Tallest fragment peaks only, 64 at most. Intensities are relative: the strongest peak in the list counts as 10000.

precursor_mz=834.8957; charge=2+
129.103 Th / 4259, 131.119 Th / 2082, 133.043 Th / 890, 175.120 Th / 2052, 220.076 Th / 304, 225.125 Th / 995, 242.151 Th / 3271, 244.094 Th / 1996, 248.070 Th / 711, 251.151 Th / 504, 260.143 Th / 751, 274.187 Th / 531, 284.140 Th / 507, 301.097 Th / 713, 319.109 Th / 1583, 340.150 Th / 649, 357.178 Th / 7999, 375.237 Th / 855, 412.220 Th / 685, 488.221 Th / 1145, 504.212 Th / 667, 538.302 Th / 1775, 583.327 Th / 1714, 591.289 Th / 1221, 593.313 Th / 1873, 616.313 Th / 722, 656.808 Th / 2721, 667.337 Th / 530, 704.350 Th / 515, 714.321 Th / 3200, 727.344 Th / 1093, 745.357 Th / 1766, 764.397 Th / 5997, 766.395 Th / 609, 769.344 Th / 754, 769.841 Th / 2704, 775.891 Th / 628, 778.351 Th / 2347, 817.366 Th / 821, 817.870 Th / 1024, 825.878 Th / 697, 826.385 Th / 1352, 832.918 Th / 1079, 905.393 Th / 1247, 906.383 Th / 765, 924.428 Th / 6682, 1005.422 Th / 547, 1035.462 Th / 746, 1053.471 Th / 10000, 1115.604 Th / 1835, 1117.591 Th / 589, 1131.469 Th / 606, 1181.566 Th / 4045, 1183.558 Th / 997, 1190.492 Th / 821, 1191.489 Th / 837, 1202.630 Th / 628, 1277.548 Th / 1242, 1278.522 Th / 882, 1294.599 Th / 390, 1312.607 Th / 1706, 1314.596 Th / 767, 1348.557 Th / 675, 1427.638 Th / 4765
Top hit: IQDMKEC[Carbamidomethyl]PEYTVR
Posterior probability: 99%
Formula: C70H113N19O24S2 | Calculated mass: 1667.7647 Da | Precursor mass error: +7.3 ppm | Explained intensity: 71% | Species: Homo sapiens | Order not shown by the fragments: P8-E9
What each peak is:
y8	1053.471
b3	357.178
y7	924.428
y6	764.397
y11	1427.638
y9	1181.566
b2	242.151
y11^2+	714.321
y10^2+	656.808
y12-NH3^2+	769.841
y12^2+	778.351
y1	175.120
QD internal	244.094
y4	538.302
b6	745.357
y10	1312.607
precursor-NH3^2+	826.385
b7	905.393
y9^2+	591.289
b4	488.221
b6-H2O	727.344
b2-NH3	225.125
C(cam) immonium	133.043
y3	375.237
y12-H2O^2+	769.344
MK internal	260.143
y8-H2O	1035.462
b5	616.313
DMKE internal	504.212
b3-NH3	340.150
y2	274.187
y10-H2O	1294.599

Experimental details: Sample origin: Homo sapiens. The sample: extract: whole proteome; method: triplex SILAC (light/medium/heavy), basic reversed-phase fractionation, Q Exactive; silac mix: light DMSO, medium lenalidomide 1 uM, heavy lenalidomide 10 uM; fraction: 15. Cleavage enzyme: trypsin. Fragmentation | HCD.